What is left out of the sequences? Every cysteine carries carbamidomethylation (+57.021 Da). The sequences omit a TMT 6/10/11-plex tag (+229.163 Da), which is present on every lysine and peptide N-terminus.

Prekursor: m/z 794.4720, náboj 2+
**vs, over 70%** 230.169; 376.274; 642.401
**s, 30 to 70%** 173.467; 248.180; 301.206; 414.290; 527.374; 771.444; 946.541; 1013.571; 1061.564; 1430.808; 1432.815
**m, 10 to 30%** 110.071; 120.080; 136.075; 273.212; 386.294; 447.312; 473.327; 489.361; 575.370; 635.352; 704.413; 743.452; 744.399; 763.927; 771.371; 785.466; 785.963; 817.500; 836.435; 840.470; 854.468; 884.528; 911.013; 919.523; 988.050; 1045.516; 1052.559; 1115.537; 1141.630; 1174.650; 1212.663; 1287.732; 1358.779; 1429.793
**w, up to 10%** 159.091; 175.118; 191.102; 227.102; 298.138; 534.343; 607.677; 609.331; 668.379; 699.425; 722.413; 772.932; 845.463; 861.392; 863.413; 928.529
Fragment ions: 376.274 is y1; 447.312 is y2; 575.370 is y3; 704.413 is y4; 817.500 is y5; 946.541 is y6; 1061.564 is y7; 1174.650 is y8; 1287.732 is y9; 301.206 is b1; 414.290 is b2; 527.374 is b3; 642.401 is b4; 771.444 is b5; 884.528 is b6; 1013.571 is b7; 1141.630 is b8; 1212.663 is b9; 928.529 is y6-H2O; 273.212 is a1; 386.294 is a2; 743.452 is a5; 785.466 is precursor-H2O²⁺; 785.963 is precursor-NH3²⁺; 230.169 is whole tag
Hits:
- ALLDELEQAK - confident, 99%
PTMs: only the fixed ones; Molecular formula: C65[13C]8H124N14[15N]2O22; Calculated monoisotopic mass: 1586.9285 Da; Intensity explained: 58%; Bond coverage: 9 of 9; Species: Chaetomium thermophilum; Neutral mass: 1586.929 Da; Order not fixed by the main ion series: none

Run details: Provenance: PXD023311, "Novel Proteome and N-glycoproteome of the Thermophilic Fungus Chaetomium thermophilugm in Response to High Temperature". The origin of the sample is Thermochaetoides thermophila. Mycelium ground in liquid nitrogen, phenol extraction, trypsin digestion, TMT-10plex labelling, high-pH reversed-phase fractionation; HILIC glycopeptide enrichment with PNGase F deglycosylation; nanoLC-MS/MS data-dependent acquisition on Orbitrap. Recorded for this sample: strain: CGMCC 3.17990; material: mycelium; medium: CCM medium; time: 3 days growth; temperature: 30, 50 and 55 °C mixed in one TMT set; fraction: 12. The protein sample was treated with trypsin for digestion. Measured on Q Exactive Plus (HCD).